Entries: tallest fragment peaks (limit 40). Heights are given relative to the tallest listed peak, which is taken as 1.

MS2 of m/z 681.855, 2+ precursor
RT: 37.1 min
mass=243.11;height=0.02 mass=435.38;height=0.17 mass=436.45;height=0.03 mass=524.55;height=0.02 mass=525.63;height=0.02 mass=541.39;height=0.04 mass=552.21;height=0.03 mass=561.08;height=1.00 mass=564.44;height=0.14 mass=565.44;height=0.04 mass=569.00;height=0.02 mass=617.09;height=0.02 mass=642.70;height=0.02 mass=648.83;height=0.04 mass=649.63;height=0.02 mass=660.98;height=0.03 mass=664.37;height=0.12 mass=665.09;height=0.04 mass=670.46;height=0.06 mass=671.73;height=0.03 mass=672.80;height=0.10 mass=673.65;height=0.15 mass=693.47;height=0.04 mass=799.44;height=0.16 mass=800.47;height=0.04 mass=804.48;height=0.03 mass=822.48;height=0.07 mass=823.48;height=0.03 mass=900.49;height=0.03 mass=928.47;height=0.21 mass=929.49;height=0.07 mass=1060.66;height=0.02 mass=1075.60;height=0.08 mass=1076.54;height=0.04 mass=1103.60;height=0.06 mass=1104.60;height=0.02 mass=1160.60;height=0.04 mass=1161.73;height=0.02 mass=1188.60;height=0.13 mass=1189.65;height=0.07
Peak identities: 435.38 [y3 +FIR] | 564.44 [y4 +E] | 693.47 [y5 +E] | 822.48 [y6 +E] | 561.08 [y9^2+ +AAR] | 243.11 [b2 +IE] | 541.39 [b5 +AAR] | 670.46 [b6 +E] | 799.44 [b7 +E] | 928.47 [b8 +E] | 1075.60 [b9 +F] | 1188.60 [b10 +I] | 804.48 [y6-H2O] | 1103.60 [y9-NH3] | 900.49 [a8] | 1160.60 [a10] | 672.80 [prec-H2O^2+] | 673.65 [prec-NH3^2+] | 436.45 [y3 iso1] | 565.44 [y4 iso1] | 800.47 [b7 iso1] | 823.48 [y6 iso1] | 929.49 [b8 iso1] | 1076.54 [b9 iso1] | 1104.60 [y9-NH3 iso1] | 1189.65 [b10 iso1]
Call: IEAAREEEFIR
Confidence: 0.99
Competing matches: none close
Modified residues: none
Calculated mass: 1361.6939 Da
Intensity explained: 86%
Cleavages seen: 7 of 10
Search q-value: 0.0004
Residues whose order the peaks leave open: I1-E2, A3-R5

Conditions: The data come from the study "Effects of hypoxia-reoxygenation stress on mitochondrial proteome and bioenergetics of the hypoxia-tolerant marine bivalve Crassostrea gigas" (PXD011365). organism=Magallana gigas. Conditions of this sample: material: gill mitochondria. Digestion enzyme: trypsin. MS/MS fragmentation: CID. Fragments were measured at unit resolution, so match them within 0.5 m/z.